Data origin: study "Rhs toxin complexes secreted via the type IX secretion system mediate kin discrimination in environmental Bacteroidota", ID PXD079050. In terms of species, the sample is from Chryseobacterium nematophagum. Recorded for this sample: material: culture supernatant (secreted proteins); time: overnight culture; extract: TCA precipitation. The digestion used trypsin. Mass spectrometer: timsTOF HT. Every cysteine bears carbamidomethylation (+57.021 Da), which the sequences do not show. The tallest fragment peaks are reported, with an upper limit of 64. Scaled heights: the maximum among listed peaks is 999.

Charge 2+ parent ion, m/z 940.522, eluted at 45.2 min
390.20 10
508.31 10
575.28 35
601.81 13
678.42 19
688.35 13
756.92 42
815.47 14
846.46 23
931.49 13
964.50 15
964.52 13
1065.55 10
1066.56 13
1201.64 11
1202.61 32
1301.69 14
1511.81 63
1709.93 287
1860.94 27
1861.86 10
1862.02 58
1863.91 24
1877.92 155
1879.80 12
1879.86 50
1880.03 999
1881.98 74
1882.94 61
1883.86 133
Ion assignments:
508.31: PTPLV internal
575.28: y5
601.81: y10^2+
678.42: b7
688.35: y6
815.47: b8
846.46: y15-H2O^2+
964.50: y8
1065.55: y9
1066.56: y9 isotope
1202.61: y10
1301.69: y11
1511.81: y13
1709.93: y15
1880.03: parent
Match: GIPTPLVHTYLISPESR
Assignment confidence: 0.99
PTMs: none
Chemical formula: C86H138N22O25
Intensity explained: 69%
Measured neutral mass: 1879.029 Da
Residues the ladder does not order: G1-I2, P3-T4, P5-L6, Y10-L11, S13-R17